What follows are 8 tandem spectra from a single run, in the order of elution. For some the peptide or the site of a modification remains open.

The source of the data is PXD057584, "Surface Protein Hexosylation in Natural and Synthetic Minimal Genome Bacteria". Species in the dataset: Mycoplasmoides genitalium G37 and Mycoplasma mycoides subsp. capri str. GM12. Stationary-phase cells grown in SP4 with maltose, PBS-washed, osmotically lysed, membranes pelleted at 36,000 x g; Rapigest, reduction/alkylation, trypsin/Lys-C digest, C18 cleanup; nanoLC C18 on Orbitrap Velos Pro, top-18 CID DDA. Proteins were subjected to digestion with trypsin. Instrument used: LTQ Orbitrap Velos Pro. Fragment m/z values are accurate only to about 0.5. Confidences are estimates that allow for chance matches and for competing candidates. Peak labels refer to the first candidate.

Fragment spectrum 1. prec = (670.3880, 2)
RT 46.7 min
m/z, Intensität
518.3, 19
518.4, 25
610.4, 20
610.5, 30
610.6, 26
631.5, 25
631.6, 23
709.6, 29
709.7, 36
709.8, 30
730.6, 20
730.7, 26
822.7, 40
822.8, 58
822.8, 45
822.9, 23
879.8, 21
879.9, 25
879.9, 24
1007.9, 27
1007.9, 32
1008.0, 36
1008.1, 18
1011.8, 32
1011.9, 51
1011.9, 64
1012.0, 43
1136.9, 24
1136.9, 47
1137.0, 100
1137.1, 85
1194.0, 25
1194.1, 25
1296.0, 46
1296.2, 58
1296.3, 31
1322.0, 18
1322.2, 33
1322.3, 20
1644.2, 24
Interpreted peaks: [(518.4, "y5"), (631.5, "y6"), (730.7, "y7"), (1011.9, "y10"), (610.5, "b6"), (709.7, "b7"), (822.8, "b8"), (879.9, "b9"), (1008.0, "b10"), (1137.0, "b11"), (1194.0, "b12")]
Putative IDs: {"TARPAIVLGQEGK": "secure, 99%"}
Calculated mass: 1338.7619 Da; Precursor mass error: -0.4 ppm; From protein: Small ribosomal subunit protein uS3 (rpsC, Q6MSN1); Location: 70-82; Precursor neutral mass: 1338.761 Da; Residues the ladder does not order: T1-R3, P4-I6

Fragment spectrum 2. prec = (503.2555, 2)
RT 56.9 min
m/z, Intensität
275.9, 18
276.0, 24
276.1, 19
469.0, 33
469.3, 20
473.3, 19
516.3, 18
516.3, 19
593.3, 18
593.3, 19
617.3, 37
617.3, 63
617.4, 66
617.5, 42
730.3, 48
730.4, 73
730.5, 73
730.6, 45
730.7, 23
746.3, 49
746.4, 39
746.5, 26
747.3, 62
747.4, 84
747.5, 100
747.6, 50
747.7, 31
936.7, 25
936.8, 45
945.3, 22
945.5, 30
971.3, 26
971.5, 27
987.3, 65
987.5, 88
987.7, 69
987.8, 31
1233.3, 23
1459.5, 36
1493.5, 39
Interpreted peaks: [(516.3, "y4"), (617.4, "y5"), (730.4, "y6"), (276.0, "b2")]
Putative IDs: {"DC(cam)LTEVIR": "probable, 90%"}
Calculated mass: 1004.4961 Da; Precursor mass error: +0.4 ppm; From protein: NADP-dependent glyceraldehyde-3-phosphate dehydrogenase (gapN, A0AAE2EJ73); Location: 95-102; Precursor neutral mass: 1004.496 Da; Residues the ladder does not order: D1-C2, E5-R8

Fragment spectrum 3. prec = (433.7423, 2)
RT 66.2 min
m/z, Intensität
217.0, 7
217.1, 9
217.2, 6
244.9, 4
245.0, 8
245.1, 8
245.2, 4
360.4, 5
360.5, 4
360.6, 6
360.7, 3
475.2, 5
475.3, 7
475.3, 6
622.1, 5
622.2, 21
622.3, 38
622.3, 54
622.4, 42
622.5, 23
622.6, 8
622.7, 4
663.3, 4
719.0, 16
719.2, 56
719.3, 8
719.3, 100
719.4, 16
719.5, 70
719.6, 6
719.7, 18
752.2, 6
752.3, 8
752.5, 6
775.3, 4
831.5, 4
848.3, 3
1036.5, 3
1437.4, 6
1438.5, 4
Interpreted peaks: [(475.3, "y5"), (622.3, "y6"), (719.3, "y7"), (360.4, "y7²⁺"), (245.1, "b2"), (663.3, "b6"), (217.1, "a2")]
Putative IDs: {"FPFSAIGK": "probable, 90%"}
Calculated mass: 865.4698 Da; Precursor mass error: +0.3 ppm; From protein: Dihydrolipoyl dehydrogenase (lpdA, A0AAE2EIN0); Location: 507-514; Precursor neutral mass: 865.470 Da; Residues the ladder does not order: S4-I6, G7-K8

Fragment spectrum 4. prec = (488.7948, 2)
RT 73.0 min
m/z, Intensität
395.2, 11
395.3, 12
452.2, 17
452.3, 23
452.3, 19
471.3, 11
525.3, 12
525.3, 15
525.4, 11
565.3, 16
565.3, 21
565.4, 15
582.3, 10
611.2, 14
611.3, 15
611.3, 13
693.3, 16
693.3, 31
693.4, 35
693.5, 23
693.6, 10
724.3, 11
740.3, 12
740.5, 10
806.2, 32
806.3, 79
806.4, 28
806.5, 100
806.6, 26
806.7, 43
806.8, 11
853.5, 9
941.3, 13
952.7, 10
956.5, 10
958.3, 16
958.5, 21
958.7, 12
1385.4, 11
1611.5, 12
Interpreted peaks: [(395.3, "y3"), (452.3, "y4"), (565.3, "y5"), (693.4, "y6"), (806.5, "y7"), (525.3, "b5"), (582.3, "b6")]
Putative IDs: {"GIIQIGTFK": "secure, 99%"}
Calculated mass: 975.5753 Da; Precursor mass error: -0.3 ppm; From protein: ABC transporter family protein (TS59_0481, A0AAE2EHQ6); Location: 593-601; Precursor neutral mass: 975.575 Da; Residues the ladder does not order: G1-I2, T7-K9

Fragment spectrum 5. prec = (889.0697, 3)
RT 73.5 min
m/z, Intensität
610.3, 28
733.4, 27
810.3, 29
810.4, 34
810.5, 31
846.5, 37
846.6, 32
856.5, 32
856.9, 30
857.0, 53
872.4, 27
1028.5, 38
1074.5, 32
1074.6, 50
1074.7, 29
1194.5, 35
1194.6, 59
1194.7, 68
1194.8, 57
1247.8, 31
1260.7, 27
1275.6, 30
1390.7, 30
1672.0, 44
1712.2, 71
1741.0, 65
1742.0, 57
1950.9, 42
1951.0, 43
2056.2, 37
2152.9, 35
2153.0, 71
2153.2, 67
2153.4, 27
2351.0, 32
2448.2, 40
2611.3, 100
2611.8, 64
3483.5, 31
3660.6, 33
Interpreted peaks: [(610.3, "y5"), (810.4, "y7"), (1074.6, "y9"), (1260.7, "y11"), (1951.0, "y19"), (2153.0, "y21"), (2351.0, "y23"), (2056.2, "b22"), (1028.5, "b22²⁺"), (2448.2, "b25")]
Putative IDs: {"TGGVVVTTTGDGGSSEGETYEAMNFAK": "probable, 90%"}
Calculated mass: 2664.1861 Da; Precursor mass error: +0.4 ppm; From protein: Pyruvate dehydrogenase E1 component subunit alpha (pdhA, A0AAE2EIG2); Location: 156-182; Precursor neutral mass: 2664.187 Da; Residues the ladder does not order: T1-V4, T9-E16, G17-E18, T19-Y20, E21-A22, M23-F25, A26-K27

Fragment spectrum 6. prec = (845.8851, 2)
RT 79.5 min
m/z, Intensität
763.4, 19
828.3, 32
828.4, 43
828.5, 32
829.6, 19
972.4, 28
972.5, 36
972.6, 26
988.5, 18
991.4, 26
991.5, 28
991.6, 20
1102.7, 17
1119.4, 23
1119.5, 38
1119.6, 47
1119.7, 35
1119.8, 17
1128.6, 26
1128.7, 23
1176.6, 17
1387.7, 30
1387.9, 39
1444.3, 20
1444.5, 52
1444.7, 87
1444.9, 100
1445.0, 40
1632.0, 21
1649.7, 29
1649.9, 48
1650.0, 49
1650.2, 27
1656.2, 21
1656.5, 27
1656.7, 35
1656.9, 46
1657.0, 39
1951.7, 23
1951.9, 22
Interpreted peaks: [(972.5, "y8"), (1128.6, "y10")]
Putative IDs: {"DSISC(cam)GVDYATLDFK": "uncertain, 60%", "other": "uncertain, 40%"}
Precursor neutral mass: 1689.756 Da

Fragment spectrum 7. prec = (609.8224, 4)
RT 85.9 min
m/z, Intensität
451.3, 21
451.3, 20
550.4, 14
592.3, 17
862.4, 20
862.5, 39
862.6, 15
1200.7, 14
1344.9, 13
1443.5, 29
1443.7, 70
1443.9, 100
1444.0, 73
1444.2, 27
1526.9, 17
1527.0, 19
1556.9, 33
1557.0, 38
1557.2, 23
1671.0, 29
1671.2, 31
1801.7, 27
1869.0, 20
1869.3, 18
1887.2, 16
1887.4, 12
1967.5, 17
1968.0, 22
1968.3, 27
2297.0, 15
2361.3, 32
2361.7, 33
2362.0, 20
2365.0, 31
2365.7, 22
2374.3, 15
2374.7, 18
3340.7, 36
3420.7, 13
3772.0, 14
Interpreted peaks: [(451.3, "y3"), (550.4, "y4"), (1344.9, "b13"), (1443.9, "b14"), (1557.0, "b15"), (1671.2, "b16"), (1887.2, "b18"), (862.5, "y7-H2O"), (1869.0, "b18-H2O"), (1968.3, "b19-H2O")]
Putative IDs: {"GGASAKPFITHYNVLNTDVYLR": "probable, 90%"}
Calculated mass: 2435.2597 Da; Precursor mass error: +0.3 ppm; From protein: Lysine--tRNA ligase (lysS, Q6MUG2); Location: 211-232; Precursor neutral mass: 2435.260 Da; Residues the ladder does not order: G1-N13, T17-D18, Y20-R22

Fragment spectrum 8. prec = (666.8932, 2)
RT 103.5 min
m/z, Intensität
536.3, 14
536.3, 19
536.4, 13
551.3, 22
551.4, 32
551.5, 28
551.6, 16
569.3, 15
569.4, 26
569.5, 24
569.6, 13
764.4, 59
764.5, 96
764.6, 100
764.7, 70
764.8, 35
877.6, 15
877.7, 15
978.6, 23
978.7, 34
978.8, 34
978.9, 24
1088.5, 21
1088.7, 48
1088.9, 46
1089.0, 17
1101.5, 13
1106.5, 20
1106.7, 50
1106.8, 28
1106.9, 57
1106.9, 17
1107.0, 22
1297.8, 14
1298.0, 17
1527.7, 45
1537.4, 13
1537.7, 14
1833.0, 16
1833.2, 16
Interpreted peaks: [(536.3, "y4"), (764.6, "y6"), (877.6, "y7"), (978.8, "y8"), (1106.9, "y9"), (569.4, "b5"), (551.4, "b5-H2O")]
Putative IDs: {"ILQTIVEEFIK": "probable, 90%"}
Calculated mass: 1331.7701 Da; Precursor mass error: +1.3 ppm; From protein: Heat-inducible transcription repressor HrcA (hrcA, Q6MT04); Location: 9-19; Precursor neutral mass: 1331.772 Da; Residues the ladder does not order: V6-E7, E8-K11